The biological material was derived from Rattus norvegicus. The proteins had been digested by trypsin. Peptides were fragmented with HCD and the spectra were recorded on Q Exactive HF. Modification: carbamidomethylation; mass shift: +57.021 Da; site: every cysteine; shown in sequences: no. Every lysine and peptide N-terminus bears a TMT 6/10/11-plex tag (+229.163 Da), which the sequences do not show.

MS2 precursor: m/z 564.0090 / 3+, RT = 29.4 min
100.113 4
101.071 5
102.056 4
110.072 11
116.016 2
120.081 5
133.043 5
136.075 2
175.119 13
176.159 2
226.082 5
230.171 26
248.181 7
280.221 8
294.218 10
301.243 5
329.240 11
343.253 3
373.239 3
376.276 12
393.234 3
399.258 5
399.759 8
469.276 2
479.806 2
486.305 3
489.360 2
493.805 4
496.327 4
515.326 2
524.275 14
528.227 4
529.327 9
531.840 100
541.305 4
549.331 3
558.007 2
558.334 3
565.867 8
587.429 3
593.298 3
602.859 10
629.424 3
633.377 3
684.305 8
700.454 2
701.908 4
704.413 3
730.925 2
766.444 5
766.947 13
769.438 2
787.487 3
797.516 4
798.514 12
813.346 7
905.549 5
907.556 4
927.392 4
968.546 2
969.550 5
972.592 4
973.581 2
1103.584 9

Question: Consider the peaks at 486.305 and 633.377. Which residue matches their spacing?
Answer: They sit 147.072 apart, and that matches phenylalanine (F) (residue mass 147.068).

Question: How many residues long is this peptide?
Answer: It has 11 residues.

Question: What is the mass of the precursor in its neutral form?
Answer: That works out to 1689.005 Da: (m/z − 1.00728) × 3.

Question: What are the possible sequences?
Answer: KPSSQAFPTIR
Estimated confidence: 99%

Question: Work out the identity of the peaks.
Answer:
ion	m/z
immonium Q	101.071
immonium F	120.081
y1	175.119
whole tag	230.171
b1(2+)	294.218
y4-NH3	469.276
y4	486.305
b5(2+)	493.805
b6(2+)	529.327
precursor-H2O(3+)	558.007
precursor-NH3(3+)	558.334
b1	587.429
b7(2+)	602.859
y5	633.377
b9(2+)	701.908
y6	704.413
y10	1103.584

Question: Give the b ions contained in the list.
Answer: b1, b5, b6, b7 and b9.

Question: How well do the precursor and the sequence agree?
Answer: We calculate m/z 564.0066, so the error is +4.3 ppm.

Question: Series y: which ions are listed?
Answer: y1, y4, y5, y6 and y10.

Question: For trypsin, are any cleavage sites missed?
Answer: The peptide contains none.